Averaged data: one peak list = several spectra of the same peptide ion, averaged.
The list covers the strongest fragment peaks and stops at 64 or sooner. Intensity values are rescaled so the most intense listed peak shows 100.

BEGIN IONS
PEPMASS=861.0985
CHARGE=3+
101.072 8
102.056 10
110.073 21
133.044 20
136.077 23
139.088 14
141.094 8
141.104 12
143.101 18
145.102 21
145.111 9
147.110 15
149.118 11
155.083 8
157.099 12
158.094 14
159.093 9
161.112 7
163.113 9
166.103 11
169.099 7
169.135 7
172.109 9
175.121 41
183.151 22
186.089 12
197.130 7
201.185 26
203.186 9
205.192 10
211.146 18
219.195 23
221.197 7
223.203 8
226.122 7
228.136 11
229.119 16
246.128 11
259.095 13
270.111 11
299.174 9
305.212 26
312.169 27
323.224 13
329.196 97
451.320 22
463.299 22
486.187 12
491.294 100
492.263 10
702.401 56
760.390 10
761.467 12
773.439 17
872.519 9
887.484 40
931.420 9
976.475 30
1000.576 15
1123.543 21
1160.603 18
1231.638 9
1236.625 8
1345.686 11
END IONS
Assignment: (itraq8)-WPGDSEFLNAC(cam)INAPLYPGR, almost certain
Modified residues: an iTRAQ 8-plex tag on the N-terminus and carbamidomethylation on C11; Calculated monoisotopic mass: 2580.2738 Da; Share of listed intensity explained: 66%; Residues the ladder does not order: P2-D4, S5-E6, P15-L16, P18-G19
Peak labels: 102.056: immonium E; 133.044: immonium C(cam); 136.077: immonium Y; 141.104: int. AP-CO; 155.083: int. PG; 158.094: y1-NH3; 159.093: immonium W; 169.099: int. AP; 175.121: y1; 183.151: int. PL-CO; 186.089: int. NA; 211.146: int. PL; 228.136: int. LN; 270.111: int. PGD; 299.174: int. LNA; 305.212: intact tag; 312.169: y3-NH3; 329.196: y3; 463.299: a1; 486.187: int. PGDSE; 491.294: b1; 492.263: y4; 702.401: y6; 760.390: b4; 773.439: y7; 887.484: y8; 976.475: b6; 1000.576: y9; 1123.543: b7; 1160.603: y10; 1231.638: y11; 1236.625: b8; 1345.686: y12

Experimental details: Organism of origin: Escherichia coli. Fragmentation method: HCD.